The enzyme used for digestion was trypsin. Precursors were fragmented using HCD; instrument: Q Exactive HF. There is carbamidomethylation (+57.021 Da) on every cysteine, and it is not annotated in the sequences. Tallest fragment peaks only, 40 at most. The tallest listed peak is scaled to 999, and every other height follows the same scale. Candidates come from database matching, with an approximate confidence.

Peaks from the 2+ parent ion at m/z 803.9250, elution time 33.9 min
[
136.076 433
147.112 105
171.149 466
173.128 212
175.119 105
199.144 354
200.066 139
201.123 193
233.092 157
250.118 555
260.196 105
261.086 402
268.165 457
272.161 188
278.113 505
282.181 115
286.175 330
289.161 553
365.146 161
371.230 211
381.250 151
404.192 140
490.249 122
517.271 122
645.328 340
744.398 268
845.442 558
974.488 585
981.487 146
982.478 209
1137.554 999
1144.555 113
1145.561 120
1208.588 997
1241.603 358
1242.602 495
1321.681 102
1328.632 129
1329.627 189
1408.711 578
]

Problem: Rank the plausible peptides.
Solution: VVSIAYETVQLDNR
Certainty: 99%

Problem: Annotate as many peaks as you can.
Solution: y(9) at 1137.554 | y(10) at 1208.588 | y(8) at 974.488 | y(12) at 1408.711 | y(7) at 845.442 | y(2) at 289.161 | a(2) at 171.149 | b(3)-H2O at 268.165 | immonium Y at 136.076 | b(2) at 199.144 | y(5) at 645.328 | b(3) at 286.175 | y(6) at 744.398 | internal SI-CO at 173.128 | internal VSIA at 371.230 | internal SI at 201.123 | internal SIA at 272.161 | b(4)-H2O at 381.250 | y(3) at 404.192 | y(4) at 517.271 | y(1) at 175.119 | y(11) at 1321.681

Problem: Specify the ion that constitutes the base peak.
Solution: Ion y(9) is the peak at m/z 1137.554: the last 9 residues (YETVQLDNR), charge 1+.

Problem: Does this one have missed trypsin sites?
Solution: Missed cleavages: none.